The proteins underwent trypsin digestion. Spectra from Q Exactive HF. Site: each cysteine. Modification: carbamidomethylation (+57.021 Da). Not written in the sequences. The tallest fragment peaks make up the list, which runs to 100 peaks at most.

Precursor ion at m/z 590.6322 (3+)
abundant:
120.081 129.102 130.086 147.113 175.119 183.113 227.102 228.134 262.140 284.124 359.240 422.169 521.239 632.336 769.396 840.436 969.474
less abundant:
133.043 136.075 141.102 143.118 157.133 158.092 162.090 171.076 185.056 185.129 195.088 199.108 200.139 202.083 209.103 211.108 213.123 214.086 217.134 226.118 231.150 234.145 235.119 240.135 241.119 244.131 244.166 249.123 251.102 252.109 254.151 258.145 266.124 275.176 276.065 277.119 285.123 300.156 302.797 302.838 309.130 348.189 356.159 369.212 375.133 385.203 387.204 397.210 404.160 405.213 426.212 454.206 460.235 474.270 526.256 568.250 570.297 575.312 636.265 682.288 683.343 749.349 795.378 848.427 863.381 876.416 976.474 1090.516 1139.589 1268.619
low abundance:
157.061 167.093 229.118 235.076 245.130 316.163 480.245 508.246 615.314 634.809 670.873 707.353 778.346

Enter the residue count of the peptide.
The peptide is 16 residues long.

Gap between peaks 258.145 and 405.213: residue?
Observed 147.068, residue mass 147.068, matched to phenylalanine (F).

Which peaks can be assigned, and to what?
mz,ion
120.081,imm. F
158.092,y1-NH3
175.119,y1
240.135,b2-H2O
241.119,b2-NH3
258.145,b2
266.124,AHG internal
284.124,PEG internal
300.156,EGI internal
316.163,b5^2
359.240,y3
385.203,y7^2
387.204,b3-H2O
397.210,PEGI internal
405.213,b3
474.270,y4
526.256,PEGIE internal
570.297,y11^2
575.312,y5
615.314,y6-NH3
632.336,y6
634.809,y12^2
683.343,y13^2
769.396,y7
840.436,y8
969.474,y9
1139.589,y11
1268.619,y12

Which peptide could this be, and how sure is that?
KEFPEGIEAHGTDALR, probability 99%
Likely co-fragmented peptide: INSTAGHNLNLDVCDK [z=3] - y1 147.113, b2 228.134, y2 262.140, y3 422.169, y4 521.239, y5 636.265, y6 749.349, b8 795.378, y8 976.474, y9 1090.516